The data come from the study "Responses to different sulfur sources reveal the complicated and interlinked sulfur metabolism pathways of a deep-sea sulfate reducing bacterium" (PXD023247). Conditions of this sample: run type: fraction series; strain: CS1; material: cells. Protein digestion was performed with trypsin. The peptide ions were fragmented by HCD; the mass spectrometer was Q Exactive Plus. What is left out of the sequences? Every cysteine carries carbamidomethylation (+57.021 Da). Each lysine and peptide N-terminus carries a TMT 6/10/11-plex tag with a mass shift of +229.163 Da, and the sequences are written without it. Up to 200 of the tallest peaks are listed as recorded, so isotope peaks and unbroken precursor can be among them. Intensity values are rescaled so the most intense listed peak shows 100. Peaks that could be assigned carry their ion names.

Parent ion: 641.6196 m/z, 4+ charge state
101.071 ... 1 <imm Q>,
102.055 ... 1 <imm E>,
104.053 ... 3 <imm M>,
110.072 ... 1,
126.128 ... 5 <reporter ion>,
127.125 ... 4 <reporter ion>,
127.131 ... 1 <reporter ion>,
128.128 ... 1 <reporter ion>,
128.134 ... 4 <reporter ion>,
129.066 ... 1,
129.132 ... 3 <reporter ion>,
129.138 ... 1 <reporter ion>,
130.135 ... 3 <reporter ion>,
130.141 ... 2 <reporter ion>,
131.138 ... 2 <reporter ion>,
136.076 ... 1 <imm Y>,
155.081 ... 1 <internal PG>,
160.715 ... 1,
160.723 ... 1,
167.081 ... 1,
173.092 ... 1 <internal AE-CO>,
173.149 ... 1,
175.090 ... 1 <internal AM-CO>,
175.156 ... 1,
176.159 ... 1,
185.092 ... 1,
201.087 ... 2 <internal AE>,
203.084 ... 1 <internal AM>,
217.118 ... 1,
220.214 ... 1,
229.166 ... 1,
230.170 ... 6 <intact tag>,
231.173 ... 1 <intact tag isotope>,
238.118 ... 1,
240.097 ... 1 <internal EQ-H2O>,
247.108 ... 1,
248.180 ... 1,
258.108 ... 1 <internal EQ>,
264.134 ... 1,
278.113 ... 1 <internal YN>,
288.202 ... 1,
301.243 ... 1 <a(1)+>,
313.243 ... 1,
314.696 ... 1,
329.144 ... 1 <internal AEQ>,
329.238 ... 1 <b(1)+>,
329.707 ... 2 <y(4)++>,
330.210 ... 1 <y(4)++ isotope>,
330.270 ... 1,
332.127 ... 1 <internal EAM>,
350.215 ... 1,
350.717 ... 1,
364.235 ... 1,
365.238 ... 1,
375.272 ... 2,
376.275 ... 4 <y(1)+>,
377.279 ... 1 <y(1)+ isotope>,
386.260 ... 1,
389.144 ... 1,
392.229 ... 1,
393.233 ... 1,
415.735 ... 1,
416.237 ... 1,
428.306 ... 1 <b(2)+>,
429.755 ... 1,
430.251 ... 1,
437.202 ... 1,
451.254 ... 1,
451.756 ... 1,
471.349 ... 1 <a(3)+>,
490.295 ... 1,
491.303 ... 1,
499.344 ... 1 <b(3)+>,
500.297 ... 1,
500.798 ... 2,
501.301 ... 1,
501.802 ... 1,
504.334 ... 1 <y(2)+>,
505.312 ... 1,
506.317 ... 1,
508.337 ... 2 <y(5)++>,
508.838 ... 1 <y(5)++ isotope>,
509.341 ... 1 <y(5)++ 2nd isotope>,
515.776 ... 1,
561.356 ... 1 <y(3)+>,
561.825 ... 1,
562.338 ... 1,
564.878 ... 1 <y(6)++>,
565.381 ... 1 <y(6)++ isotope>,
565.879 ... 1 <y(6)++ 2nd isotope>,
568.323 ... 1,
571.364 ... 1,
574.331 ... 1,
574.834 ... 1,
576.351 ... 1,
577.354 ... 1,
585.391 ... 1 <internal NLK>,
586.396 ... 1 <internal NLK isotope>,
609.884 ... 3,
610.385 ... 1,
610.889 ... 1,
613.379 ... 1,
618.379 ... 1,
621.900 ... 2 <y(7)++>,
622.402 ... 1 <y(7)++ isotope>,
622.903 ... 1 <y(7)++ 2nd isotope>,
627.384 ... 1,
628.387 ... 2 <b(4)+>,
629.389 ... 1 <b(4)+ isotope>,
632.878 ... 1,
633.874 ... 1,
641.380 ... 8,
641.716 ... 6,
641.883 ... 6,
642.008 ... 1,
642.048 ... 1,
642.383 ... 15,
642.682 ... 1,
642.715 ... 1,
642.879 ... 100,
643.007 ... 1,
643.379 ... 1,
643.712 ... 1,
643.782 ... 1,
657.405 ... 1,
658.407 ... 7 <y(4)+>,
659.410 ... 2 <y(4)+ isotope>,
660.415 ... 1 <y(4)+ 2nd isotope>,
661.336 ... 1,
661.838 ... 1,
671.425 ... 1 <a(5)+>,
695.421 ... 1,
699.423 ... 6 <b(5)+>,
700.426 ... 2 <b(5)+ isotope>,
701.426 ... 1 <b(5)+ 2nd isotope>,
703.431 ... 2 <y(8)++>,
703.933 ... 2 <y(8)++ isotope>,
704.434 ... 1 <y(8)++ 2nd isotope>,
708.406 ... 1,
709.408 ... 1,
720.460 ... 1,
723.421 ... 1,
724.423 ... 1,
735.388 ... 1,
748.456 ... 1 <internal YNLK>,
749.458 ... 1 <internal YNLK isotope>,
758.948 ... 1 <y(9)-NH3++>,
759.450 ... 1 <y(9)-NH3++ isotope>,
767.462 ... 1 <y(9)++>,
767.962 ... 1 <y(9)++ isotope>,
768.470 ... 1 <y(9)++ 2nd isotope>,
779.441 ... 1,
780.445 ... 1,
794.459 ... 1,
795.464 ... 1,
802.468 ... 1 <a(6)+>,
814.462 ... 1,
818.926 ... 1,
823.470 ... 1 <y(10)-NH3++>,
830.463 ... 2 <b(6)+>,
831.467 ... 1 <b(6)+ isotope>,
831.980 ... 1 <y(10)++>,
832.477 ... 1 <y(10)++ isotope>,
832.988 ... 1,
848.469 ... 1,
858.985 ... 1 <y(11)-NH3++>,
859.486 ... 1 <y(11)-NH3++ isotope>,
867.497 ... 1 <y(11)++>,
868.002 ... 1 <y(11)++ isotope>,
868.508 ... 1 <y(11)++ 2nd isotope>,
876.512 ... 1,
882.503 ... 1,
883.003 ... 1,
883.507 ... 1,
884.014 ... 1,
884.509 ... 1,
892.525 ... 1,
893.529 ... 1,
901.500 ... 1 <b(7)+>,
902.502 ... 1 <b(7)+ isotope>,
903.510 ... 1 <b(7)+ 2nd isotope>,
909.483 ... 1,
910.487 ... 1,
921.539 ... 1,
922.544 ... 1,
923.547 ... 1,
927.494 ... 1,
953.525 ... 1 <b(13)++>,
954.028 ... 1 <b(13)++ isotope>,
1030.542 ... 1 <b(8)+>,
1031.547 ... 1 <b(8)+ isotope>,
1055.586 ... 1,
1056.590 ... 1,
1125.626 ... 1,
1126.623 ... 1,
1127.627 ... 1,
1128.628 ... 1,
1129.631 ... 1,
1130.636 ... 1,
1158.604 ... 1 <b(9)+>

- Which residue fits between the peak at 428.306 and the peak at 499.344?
  The gap is 71.038, which matches alanine (A), residue mass 71.037.

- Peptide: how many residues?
  It has 17 residues.

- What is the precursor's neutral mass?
  M = (m/z − 1.00728) × 4 = 2562.449 Da.

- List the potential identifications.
  #1 VVAEAMAEQYNLKPGQK | 0.99